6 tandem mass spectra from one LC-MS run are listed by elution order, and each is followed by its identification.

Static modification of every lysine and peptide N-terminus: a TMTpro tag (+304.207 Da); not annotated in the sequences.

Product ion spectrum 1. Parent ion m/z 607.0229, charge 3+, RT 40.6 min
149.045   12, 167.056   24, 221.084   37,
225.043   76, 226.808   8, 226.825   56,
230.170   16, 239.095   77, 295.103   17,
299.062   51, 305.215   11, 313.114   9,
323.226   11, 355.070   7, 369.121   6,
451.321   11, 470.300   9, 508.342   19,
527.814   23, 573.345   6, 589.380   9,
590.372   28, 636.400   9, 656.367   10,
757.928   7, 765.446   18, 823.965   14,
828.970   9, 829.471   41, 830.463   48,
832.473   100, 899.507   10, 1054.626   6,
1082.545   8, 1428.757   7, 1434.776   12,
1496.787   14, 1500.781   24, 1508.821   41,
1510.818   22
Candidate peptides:
* KAMDEQGK - 90%
Share of listed intensity explained: 13%
Labelled peaks:
mz,ion
527.81,b4(2+)
508.34,y2
765.45,y4
305.22,whole tag
451.32,y1
656.37,b6(2+)
636.40,y3
470.30,b3(2+)
1082.55,y7
1054.63,b4

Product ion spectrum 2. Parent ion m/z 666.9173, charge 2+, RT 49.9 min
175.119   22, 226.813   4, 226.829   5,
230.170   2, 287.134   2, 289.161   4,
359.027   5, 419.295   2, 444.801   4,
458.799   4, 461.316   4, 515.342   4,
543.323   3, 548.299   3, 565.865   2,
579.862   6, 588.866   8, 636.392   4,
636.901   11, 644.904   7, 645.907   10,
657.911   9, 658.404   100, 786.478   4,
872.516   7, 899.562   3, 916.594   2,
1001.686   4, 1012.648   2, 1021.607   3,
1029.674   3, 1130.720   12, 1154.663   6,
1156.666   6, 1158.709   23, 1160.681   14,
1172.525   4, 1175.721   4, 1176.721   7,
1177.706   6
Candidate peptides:
* RLQTIIER - 85%
* ITRQLIER - 5%
More than one sequence is compatible with the scan.
Share of listed intensity explained: 63%
Labelled peaks (top candidate):
mz,ion
658.40,precursor-NH3(2+)
1158.71,b7
175.12,y1
1130.72,a7
657.91,precursor-H2O(2+)
872.52,y7
579.86,b7(2+)
458.80,b5(2+)
461.32,b1
515.34,b6(2+)
786.48,b4-NH3
1001.69,a6
1029.67,b6
899.56,b5-NH3
916.59,b5
287.13,y2-NH3
1012.65,b6-NH3

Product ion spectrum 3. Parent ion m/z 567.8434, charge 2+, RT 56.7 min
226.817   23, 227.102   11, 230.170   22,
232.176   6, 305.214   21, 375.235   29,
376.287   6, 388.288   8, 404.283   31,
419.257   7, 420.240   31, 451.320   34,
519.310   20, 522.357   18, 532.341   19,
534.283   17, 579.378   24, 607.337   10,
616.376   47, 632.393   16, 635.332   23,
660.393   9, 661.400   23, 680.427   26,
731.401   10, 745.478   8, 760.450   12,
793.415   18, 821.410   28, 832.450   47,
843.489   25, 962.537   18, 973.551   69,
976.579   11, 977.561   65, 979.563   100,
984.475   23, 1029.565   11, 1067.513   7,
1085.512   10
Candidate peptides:
* VDLINTR - 90%
Share of listed intensity explained: 17%
Labelled peaks:
mz,ion
616.38,y5
404.28,b1
305.21,whole tag
519.31,b2
632.39,b3
731.40,y6
745.48,b4
376.29,a1

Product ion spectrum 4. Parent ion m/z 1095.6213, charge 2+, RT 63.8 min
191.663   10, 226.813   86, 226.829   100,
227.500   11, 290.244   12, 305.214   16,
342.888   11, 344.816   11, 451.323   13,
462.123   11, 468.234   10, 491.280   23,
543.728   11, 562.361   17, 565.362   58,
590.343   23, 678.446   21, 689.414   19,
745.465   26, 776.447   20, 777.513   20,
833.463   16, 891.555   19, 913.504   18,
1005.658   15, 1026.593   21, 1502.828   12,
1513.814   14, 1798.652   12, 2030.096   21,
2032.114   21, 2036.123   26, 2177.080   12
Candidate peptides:
* GEVVSHIASDNVLGGK - 99%
Share of listed intensity explained: 37%
Labelled peaks:
mz,ion
565.36,y3
491.28,b2
590.34,b3
678.45,y4
1026.59,b7
776.45,b5
777.51,y5
689.41,b4
891.56,y6
913.50,b6
305.21,whole tag
451.32,y1

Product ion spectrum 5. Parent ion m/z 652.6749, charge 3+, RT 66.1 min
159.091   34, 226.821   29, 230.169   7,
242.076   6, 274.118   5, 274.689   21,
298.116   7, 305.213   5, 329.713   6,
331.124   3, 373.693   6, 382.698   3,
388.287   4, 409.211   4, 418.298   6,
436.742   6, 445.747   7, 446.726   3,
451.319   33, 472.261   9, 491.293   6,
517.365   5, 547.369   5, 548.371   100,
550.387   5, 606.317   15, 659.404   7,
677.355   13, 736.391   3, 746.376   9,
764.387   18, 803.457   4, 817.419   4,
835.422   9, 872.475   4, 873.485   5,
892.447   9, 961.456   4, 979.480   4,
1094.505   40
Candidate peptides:
* WDASAGSDWQPK - 99%
Share of listed intensity explained: 71%
Labelled peaks:
mz,ion
548.37,y2
1094.51,b8
159.09,immonium W
451.32,y1
274.69,y2(2+)
764.39,b4
606.32,b2
677.36,b3
835.42,b5
746.38,b4-H2O
892.45,b6
659.40,y3-NH3
491.29,b1
305.21,whole tag
979.48,b7
817.42,b5-H2O
736.39,a4
331.12,internal AGSD

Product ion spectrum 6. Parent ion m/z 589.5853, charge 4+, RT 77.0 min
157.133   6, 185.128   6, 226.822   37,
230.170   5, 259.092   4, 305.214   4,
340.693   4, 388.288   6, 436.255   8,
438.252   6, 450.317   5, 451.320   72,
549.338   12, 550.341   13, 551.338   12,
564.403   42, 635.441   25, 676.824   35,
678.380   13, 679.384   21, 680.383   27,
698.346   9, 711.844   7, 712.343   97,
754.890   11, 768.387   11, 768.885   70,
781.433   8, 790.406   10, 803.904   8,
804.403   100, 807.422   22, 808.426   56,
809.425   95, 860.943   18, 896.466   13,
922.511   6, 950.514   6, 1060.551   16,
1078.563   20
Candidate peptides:
* TMGDATRGEEAIALALK - 90%
Share of listed intensity explained: 52%
Labelled peaks:
mz,ion
804.40,b13(2+)
712.34,b11(2+)
451.32,y1
768.89,b12(2+)
564.40,y2
676.82,b10(2+)
635.44,y3
860.94,b14(2+)
896.47,b15(2+)
157.13,internal AI-CO
185.13,internal AI
259.09,internal EE
305.21,whole tag

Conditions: Proteolytic enzyme: trypsin. Data were collected on Orbitrap Fusion Lumos.